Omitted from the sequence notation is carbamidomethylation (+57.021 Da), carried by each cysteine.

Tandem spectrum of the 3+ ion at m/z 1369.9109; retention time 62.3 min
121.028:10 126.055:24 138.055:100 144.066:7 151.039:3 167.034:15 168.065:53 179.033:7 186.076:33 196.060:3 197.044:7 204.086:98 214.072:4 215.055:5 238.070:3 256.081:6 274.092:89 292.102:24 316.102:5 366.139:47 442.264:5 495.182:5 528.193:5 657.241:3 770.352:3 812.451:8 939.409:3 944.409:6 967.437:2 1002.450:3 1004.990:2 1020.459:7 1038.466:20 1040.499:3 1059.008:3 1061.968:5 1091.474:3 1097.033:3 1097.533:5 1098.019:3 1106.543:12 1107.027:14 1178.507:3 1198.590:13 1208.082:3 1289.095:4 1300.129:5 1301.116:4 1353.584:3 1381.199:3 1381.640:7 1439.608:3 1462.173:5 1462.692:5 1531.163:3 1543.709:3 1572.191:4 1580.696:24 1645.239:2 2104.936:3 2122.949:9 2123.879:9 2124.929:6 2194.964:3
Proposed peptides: unidentified
Observed mass: 4106.711 Da

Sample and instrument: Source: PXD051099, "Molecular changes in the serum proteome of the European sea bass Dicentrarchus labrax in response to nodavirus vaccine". The material is from Dicentrarchus labrax. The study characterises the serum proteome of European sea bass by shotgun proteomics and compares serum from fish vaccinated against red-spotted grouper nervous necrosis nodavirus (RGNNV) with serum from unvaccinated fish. Serum proteins run briefly into SDS-PAGE, excised as a single band, trypsin digested; peptides separated by reverse-phase nanoLC (Vanquish Neo) and analysed label-free on an Orbitrap Exploris 480. Recorded for this sample: material: blood serum. Digestion protease: trypsin. Instrument for these spectra: Orbitrap Exploris 480.